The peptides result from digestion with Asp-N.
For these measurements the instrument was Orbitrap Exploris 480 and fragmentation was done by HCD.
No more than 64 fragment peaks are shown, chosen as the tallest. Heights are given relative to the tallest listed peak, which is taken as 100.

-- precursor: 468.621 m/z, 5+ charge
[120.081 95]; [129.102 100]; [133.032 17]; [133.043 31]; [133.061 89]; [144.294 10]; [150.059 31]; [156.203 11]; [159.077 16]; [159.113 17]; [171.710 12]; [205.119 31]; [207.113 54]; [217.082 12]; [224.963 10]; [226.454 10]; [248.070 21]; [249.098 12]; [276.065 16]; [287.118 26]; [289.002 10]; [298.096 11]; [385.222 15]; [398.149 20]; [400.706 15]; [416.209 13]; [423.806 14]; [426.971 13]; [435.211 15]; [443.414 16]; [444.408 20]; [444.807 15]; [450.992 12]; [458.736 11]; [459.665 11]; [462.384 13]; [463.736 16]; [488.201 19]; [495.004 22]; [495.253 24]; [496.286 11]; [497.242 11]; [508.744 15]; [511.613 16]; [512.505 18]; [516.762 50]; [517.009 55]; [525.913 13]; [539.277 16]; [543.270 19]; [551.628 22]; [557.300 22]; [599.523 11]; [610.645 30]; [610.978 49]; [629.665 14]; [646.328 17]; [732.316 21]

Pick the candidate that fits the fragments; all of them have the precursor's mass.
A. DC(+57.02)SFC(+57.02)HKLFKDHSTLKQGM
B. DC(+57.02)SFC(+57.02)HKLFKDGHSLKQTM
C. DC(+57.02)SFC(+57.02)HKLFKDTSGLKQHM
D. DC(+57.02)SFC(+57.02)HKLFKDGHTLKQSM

C, namely DC(+57.02)SFC(+57.02)HKLFKDTSGLKQHM. Matched fragment ions of the b and y series: 7 for A, 7 for B, 10 for C and 7 for D.

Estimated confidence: confident, 99%
Labelled peaks:
ion	m/z
imm F	120.081
imm C(cam)	133.043
y1	150.059
a2	248.070
b2	276.065
y2	287.118
y3-NH3	398.149
y7++	400.706
b7-NH3++	459.665
y9++	508.744
y13+++	511.613
internal C(+57.02)HKL	539.277
y4	543.270
y14+++	557.300
y15+++	610.645
y15+++ iso1	610.978
y11++	646.328